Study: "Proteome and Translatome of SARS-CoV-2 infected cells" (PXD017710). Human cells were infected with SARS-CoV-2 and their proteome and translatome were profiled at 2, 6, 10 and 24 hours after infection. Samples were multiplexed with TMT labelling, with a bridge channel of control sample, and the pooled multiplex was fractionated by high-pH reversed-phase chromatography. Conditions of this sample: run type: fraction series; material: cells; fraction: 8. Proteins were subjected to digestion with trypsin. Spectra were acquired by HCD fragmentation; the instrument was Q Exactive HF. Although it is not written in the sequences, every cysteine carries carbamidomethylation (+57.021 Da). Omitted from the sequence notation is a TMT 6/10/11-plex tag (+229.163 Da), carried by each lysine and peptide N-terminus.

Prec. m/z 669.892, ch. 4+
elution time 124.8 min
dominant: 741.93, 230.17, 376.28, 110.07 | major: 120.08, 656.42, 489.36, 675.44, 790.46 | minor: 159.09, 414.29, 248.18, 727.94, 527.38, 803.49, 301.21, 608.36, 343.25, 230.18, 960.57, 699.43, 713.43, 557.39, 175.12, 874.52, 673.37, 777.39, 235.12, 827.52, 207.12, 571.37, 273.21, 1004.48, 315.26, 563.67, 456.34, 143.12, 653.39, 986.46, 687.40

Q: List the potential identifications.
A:
* ALLEFAQGRPLGPHGLDWLK (high, 99%)

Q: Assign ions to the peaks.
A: 110.07 = immonium H, 120.08 = immonium F, 159.09 = immonium W, 207.12 = int(PH-28), 230.17 = tag ion, 235.12 = int(PH), 273.21 = a1, 301.21 = b1, 376.28 = y1, 414.29 = b2, 489.36 = y2, 527.38 = b3, 608.36 = b9^2, 656.42 = b4, 675.44 = y3, 713.43 = b11^2, 741.93 = b12^2, 790.46 = y4, 803.49 = b5, 874.52 = b6, 960.57 = y6

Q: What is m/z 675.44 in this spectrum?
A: m/z 675.44 is due to y3, that is, the last 3 residues (WLK), charge 1+.

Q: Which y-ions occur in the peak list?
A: y1, y2, y3, y4 and y6.